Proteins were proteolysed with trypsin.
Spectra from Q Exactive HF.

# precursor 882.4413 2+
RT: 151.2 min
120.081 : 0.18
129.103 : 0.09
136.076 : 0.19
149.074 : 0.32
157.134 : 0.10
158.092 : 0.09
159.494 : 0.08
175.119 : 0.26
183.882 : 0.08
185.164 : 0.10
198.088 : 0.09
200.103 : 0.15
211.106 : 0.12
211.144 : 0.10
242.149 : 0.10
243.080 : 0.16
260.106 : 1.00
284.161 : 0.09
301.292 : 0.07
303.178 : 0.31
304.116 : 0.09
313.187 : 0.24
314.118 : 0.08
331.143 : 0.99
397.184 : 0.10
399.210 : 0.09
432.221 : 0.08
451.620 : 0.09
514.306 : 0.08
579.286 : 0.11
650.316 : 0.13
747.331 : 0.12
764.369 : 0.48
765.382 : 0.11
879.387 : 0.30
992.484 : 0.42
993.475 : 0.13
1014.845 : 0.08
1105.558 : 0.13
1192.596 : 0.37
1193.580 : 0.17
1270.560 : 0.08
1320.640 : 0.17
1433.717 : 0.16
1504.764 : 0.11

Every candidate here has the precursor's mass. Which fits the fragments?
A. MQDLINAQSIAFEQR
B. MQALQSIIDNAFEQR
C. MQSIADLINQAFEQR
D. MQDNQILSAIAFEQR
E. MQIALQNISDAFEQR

Result: B, MQALQSIIDNAFEQR. Per candidate, the matched b and y ions number 7 for A, 15 for B, 7 for C, 7 for D and 8 for E.

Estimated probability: 0.99
Peak annotations: [(175.12, "y1"), (303.18, "y2"), (432.22, "y3"), (579.29, "y4"), (650.32, "y5"), (764.37, "y6"), (879.39, "y7"), (992.48, "y8"), (1105.56, "y9"), (1192.60, "y10"), (1320.64, "y11"), (1433.72, "y12"), (1504.76, "y13"), (260.11, "b2"), (331.14, "b3"), (158.09, "y1-NH3"), (747.33, "y6-NH3"), (243.08, "b2-NH3"), (314.12, "b3-NH3"), (200.10, "internal-QA"), (242.15, "internal-LQ"), (313.19, "internal-QAL"), (120.08, "imm. F")]